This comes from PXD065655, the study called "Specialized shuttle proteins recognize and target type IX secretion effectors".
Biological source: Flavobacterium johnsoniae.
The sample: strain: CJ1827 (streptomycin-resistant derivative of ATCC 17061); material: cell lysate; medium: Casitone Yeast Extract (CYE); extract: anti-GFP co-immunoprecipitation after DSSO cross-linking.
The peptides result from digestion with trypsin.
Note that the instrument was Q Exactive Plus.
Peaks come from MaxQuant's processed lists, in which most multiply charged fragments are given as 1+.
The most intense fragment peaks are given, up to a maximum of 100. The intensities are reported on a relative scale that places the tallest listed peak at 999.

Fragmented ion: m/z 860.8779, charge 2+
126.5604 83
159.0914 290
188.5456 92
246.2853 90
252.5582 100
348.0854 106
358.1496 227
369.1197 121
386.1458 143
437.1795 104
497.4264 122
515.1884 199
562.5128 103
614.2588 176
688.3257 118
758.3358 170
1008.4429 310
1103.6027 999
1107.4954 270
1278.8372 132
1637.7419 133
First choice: [+27.9949]-GNWEVVSYYGFDEK
Assignment confidence: low, 40%
Marked peaks: y6+ (758.3358) | y9+ (1107.4954) | b3+ (386.1458) | b4+ (515.1884) | b5+ (614.2588) | b3-NH3+ (369.1197) | a3+ (358.1496) | imm. W (159.0914)